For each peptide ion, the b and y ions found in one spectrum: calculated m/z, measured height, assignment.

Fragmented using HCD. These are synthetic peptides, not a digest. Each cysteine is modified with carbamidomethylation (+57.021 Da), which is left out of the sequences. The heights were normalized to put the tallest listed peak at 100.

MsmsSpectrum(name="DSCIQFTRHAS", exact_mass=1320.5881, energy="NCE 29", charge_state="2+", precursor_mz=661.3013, productMz=[106.050, 177.087, 203.066, 314.146, 363.097, 423.714, 470.247, 476.181, 480.257, 504.732, 560.272, 571.295, 573.261, 603.788, 608.780, 718.363, 751.308, 846.422, 959.506, 1008.457, 1119.536, 1145.516], ab=[7, 6, 11, 20, 60, 6, 21, 17, 12, 6, 31, 35, 54, 41, 57, 67, 3, 100, 28, 24, 5, 5], assignment=["y1", "y2", "b2", "y3", "b3", "y7²⁺", "y4", "b4", "y8²⁺", "b8²⁺", "y9²⁺", "y5", "b9²⁺", "y10²⁺", "b10²⁺", "y6", "b6", "y7", "y8", "b8", "y9", "b9"])

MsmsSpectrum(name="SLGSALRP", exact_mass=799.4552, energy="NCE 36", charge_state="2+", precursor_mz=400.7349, productMz=[116.071, 201.123, 272.166, 272.172, 385.256, 456.293, 543.325, 600.346], ab=[3, 12, 4, 4, 9, 9, 11, 100], assignment=["y1", "b2", "y5²⁺", "y2", "y3", "y4", "y5", "y6"])

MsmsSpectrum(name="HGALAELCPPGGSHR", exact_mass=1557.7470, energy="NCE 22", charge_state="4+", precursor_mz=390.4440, productMz=[175.119, 195.088, 236.458, 266.125, 289.801, 305.656, 327.496, 346.690, 354.183, 379.209, 434.198, 450.246, 456.231, 513.253, 579.289, 610.306, 692.373, 707.358], ab=[5, 1, 3, 4, 5, 29, 1, 4, 100, 14, 23, 19, 1, 8, 44, 31, 22, 13], assignment=["y1", "b2", "y7³⁺", "b3", "y8³⁺", "y6²⁺", "y9³⁺", "b7²⁺", "y7²⁺", "b4", "y8²⁺", "b5", "y4", "y5", "b6", "y6", "b7", "y7"])

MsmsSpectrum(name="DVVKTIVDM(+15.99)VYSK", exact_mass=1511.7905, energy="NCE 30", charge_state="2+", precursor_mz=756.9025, productMz=[147.113, 215.103, 234.145, 314.171, 397.208, 496.277, 509.268, 543.314, 600.321, 643.312, 649.855, 656.398, 699.389, 755.466, 758.339, 857.407, 870.493, 970.491, 1071.539, 1116.597, 1199.634, 1298.702], ab=[35, 79, 37, 25, 29, 6, 6, 23, 56, 24, 34, 13, 13, 4, 24, 40, 14, 34, 100, 14, 35, 4], assignment=["y1", "b2", "y2", "b3", "y3", "y4", "b9²⁺", "b5", "y10²⁺", "y5", "y11²⁺", "b6", "y12²⁺", "b7", "y6", "y7", "b8", "y8", "y9", "b10", "y10", "y11"])

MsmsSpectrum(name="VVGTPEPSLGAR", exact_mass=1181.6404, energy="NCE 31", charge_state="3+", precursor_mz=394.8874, productMz=[175.119, 199.144, 208.634, 246.156, 256.166, 300.677, 303.178, 357.213, 416.262, 454.266, 503.294, 600.346, 729.389, 826.442], ab=[27, 22, 1, 5, 4, 30, 65, 1, 44, 2, 75, 100, 12, 3], assignment=["y1", "b2", "y4²⁺", "y2", "b3", "y6²⁺", "y3", "b4", "y4", "b5", "y5", "y6", "y7", "y8"])

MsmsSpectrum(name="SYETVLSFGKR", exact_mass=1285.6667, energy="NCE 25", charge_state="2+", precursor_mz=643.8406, productMz=[175.119, 251.103, 360.235, 380.145, 454.272, 481.193, 507.304, 518.793, 580.261, 594.336, 600.325, 693.345, 707.420, 780.377, 806.488, 907.536, 1036.579], ab=[16, 47, 10, 24, 17, 19, 15, 49, 12, 55, 12, 4, 100, 2, 35, 52, 48], assignment=["y1", "b2", "y3", "b3", "y8²⁺", "b4", "y4", "y9²⁺", "b5", "y5", "y10²⁺", "b6", "y6", "b7", "y7", "y8", "y9"])

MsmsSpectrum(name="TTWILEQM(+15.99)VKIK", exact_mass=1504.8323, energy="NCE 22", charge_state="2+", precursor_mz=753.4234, productMz=[147.113, 203.103, 260.197, 388.292, 389.182, 487.360, 502.266, 559.336, 615.350, 623.829, 652.376, 702.900, 762.454, 891.497, 1004.581, 1117.665, 1118.555, 1246.650, 1359.734], ab=[28, 5, 35, 19, 25, 6, 37, 16, 7, 6, 100, 7, 27, 54, 68, 19, 9, 6, 26], assignment=["y1", "b2", "y2", "y3", "b3", "y4", "b4", "y9²⁺", "b5", "b10²⁺", "y10²⁺", "y11²⁺", "y6", "y7", "y8", "y9", "b9", "b10", "b11"])

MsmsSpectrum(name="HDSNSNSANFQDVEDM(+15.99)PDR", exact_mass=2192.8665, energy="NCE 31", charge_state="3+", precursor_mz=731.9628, productMz=[175.119, 253.093, 271.104, 290.146, 328.125, 340.125, 371.641, 387.199, 407.160, 439.190, 454.168, 464.181, 534.234, 537.715, 541.200, 649.261, 655.243, 659.258, 742.275, 778.304, 813.312, 877.372, 927.355, 992.399, 1074.424, 1120.458, 1202.482, 1267.526, 1317.509, 1381.569], ab=[32, 28, 3, 2, 3, 6, 24, 60, 2, 2, 16, 7, 46, 46, 16, 39, 36, 8, 37, 80, 50, 46, 100, 85, 21, 29, 3, 7, 18, 6], assignment=["y1", "b2", "b5²⁺", "y2", "b6²⁺", "b3", "b7²⁺", "y3", "b8²⁺", "y7²⁺", "b4", "b9²⁺", "y4", "b10²⁺", "b5", "y5", "b6", "b12²⁺", "b7", "y6", "b8", "y7", "b9", "y8", "b10", "y9", "b11", "y10", "b12", "y11"])